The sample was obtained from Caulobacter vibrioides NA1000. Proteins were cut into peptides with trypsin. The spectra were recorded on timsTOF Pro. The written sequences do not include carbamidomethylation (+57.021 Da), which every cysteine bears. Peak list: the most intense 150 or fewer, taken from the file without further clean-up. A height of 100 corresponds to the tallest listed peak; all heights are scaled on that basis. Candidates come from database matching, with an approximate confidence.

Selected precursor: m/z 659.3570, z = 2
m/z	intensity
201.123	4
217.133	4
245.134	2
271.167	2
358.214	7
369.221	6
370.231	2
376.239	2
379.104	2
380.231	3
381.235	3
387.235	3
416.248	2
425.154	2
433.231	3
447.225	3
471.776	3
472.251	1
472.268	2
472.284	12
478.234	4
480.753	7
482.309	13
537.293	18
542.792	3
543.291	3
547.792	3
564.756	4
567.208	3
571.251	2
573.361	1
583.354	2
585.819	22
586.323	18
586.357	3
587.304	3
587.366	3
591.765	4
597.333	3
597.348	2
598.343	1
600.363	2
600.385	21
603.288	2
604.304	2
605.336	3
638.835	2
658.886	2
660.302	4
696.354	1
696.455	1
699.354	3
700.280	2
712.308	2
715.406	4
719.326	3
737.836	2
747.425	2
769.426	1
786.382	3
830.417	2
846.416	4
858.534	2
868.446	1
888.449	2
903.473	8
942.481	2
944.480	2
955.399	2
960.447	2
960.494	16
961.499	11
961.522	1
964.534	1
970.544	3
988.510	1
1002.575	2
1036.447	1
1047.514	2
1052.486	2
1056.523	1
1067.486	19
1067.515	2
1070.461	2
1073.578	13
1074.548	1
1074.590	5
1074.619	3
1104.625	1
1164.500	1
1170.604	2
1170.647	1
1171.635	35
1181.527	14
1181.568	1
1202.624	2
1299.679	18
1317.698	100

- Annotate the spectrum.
  217.133 a2
358.214 b3
472.251 b5
472.284 y4
480.753 y9^2
537.293 y10^2
571.251 PLGGMD internal
583.354 y5-NH3
585.819 y11^2
586.323 y11^2 13C
600.385 y5
603.288 b6
715.406 y6
846.416 b8
903.473 y8
942.481 y9-H2O
960.494 y9
961.499 y9 13C
1073.578 y10
1074.590 y10 13C
1170.647 y11
1317.698 precursor

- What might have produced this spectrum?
  FPLGGMDKPTVR, probability 0.99

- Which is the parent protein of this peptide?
  tRNA-specific 2-thiouridylase MnmA (mnmA, P58074), residues 178 to 189.

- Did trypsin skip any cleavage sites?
  No missed sites.